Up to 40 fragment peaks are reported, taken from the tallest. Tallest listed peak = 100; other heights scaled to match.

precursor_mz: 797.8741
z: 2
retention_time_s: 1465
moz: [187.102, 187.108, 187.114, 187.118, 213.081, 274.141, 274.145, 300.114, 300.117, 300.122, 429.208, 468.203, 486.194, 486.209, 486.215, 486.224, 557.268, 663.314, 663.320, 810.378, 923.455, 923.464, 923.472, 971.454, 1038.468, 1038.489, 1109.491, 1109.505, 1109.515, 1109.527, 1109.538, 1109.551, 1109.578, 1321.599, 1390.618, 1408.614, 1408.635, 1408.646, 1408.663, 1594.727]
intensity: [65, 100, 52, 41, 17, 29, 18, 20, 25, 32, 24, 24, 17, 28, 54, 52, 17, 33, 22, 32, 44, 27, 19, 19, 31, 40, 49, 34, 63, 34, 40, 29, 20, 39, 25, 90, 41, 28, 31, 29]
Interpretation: DKGQSFFIDAPDSPA 99%
Modified residues: none
Precursor error: +1.6 ppm
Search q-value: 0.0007
Protein: Cytosolic Fe-S cluster assembly factor NUBP1 (NUBP1, P53384)
Position in protein: 278-292
Observed mass: 1593.734 Da
Order taken from the database: D1-Q4, S5-F6, P11-D12, P14-A15
Explained peaks:
y2 187.108
y3 274.141
int PDS 300.117
b4 429.208
y5-H2O 468.203
y5 486.215
b6 663.314
b7 810.378
b8 923.464
b9 1038.489
b10 1109.527
b12 1321.599
b13-H2O 1390.618
b13 1408.635

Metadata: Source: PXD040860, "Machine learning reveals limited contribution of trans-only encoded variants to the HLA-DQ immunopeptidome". Sample: Homo sapiens. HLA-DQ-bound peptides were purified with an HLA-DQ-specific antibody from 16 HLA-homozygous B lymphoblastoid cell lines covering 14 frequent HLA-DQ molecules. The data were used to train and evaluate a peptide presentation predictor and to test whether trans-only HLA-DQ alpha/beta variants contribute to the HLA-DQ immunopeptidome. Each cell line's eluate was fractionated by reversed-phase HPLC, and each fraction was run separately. Keep in mind that nobody digested this sample with a protease before measuring it. MS instrument: TripleTOF 5600.